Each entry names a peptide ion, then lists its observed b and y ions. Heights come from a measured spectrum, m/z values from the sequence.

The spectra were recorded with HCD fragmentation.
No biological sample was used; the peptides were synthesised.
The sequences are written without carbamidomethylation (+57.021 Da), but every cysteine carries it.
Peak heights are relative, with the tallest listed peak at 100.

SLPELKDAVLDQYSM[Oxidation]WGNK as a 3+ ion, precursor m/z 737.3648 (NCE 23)
* [147.113,15%] y1
* [201.123,63%] b2
* [261.156,100%] y2
* [318.177,24%] y3
* [451.197,8%] y7^2
* [504.257,24%] y4
* [515.227,16%] y8^2
* [533.811,7%] b10^2
* [572.740,5%] y9^2
* [629.282,18%] y10^2
* [651.292,8%] y5
* [655.354,6%] b12^2
* [736.885,9%] b13^2
* [854.462,18%] b8
* [901.387,67%] y7
* [953.530,35%] b9
* [1005.485,81%] y17^2
* [1029.446,23%] y8
* [1066.614,7%] b10
* [1144.473,20%] y9

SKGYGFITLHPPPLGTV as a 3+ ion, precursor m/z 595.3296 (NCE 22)
* [110.071,1%] imm(H)
* [118.086,38%] y1
* [216.134,9%] b2
* [219.134,21%] y2
* [276.155,9%] y3
* [427.724,1%] b8^2
* [436.219,1%] b4
* [552.795,19%] b10^2
* [601.322,3%] b11^2
* [640.309,4%] b6
* [649.848,7%] b12^2
* [680.398,5%] y7
* [698.375,4%] b13^2
* [753.393,2%] b7
* [754.917,58%] b14^2
* [783.427,83%] b15^2
* [784.927,1%] y15^2
* [833.951,100%] b16^2
* [854.441,1%] b8
* [967.525,3%] b9
* [1031.588,1%] y10
* [1104.584,9%] b10

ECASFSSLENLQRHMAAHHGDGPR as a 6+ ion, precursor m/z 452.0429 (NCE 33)
* [175.119,22%] y1
* [290.081,21%] b2
* [319.654,96%] y6^2
* [329.193,100%] y3
* [361.118,13%] b3
* [388.183,21%] y7^2
* [423.702,8%] y8^2
* [444.220,7%] y4
* [448.150,18%] b4
* [459.220,15%] y9^2
* [490.569,7%] y13^3
* [501.242,94%] y5
* [528.264,23%] y14^3
* [566.278,50%] y15^3
* [593.270,9%] y11^2
* [597.603,6%] b15^3
* [609.292,81%] y16^3
* [638.300,56%] y6
* [646.987,31%] y17^3
* [735.350,8%] y13^2

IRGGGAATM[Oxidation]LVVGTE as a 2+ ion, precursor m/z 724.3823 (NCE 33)
* [148.060,60%] y1
* [249.108,50%] y2
* [270.192,4%] b2
* [306.130,21%] y3
* [342.693,6%] b8^2
* [405.198,22%] y4
* [416.211,100%] b9^2
* [441.257,4%] b5
* [472.753,65%] b10^2
* [504.266,7%] y5
* [512.294,4%] b6
* [522.287,19%] b11^2
* [583.331,16%] b7
* [650.856,4%] b14^2
* [684.379,17%] b8
* [831.414,92%] b9
* [944.498,75%] b10
* [1043.567,82%] b11
* [1142.635,37%] b12
* [1199.656,14%] b13